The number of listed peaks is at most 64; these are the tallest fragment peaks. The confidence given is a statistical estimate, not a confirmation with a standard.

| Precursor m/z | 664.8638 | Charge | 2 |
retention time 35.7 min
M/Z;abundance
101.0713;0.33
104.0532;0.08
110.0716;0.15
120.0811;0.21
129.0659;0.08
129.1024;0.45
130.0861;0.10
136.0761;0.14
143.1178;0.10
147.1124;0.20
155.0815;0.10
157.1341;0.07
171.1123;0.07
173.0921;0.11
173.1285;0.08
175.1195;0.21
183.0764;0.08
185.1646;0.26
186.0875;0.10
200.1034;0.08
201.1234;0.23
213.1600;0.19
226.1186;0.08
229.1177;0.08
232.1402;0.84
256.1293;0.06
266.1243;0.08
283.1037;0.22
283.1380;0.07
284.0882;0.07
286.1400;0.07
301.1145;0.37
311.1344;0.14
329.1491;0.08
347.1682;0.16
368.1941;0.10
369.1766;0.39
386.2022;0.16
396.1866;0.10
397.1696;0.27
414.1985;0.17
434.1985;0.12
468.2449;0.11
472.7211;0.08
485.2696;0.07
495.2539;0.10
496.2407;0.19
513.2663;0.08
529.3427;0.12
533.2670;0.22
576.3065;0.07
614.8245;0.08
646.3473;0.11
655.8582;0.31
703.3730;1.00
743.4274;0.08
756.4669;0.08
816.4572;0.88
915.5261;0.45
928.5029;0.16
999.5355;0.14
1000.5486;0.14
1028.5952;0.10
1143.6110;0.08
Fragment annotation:
y1 +R 175.1195
y2 +G 232.1402
y3 +N[Deamidated] 347.1682
y4 +S 434.1985
y5 +V 533.2670
y6 +I 646.3473
y7 +G 703.3730
y8 +I 816.4572
y9 +V 915.5261
b2 +QG 186.0875
b3 +D 301.1145
b4 +I 414.1985
b5 +V 513.2663
b3-H2O 283.1037
b3-NH3 284.0882
b4-H2O 396.1866
b4-NH3 397.1696
b5-H2O 495.2539
b5-NH3 496.2407
a1 101.0713
a4 386.2022
a5 485.2696
prec-H2O²⁺ 655.8582
int. IG-CO 143.1178
int. IG 171.1123
int. IV-CO 185.1646
int. DI-CO 201.1234
int. IV 213.1600
int. DI 229.1177
int. GDI 286.1400
Putative IDs:
* QGDIVIGIVSN[Deamidated]GR - 99%
Modified residues: deamidation on N11 | Formula: C56H97N17O20 | Share of listed intensity explained: 64% | Cleavages seen: 11 of 12 | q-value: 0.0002 | From protein: Repeat protein (ANACAC_01693, B0MDQ0) | Residues: 292-304 | Taxon: Anaerostipes caccae | Order taken from the database: Q1-G2

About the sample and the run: The study's record names Anaerostipes caccae and Pseudoramibacter alactolyticus. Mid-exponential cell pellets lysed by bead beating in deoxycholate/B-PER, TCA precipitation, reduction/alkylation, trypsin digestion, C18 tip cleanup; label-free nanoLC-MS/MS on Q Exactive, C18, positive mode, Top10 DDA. Sample details: material: cells; time: mid-exponential phase. The digesting enzyme was trypsin. Precursors were fragmented using HCD; instrument: Q Exactive.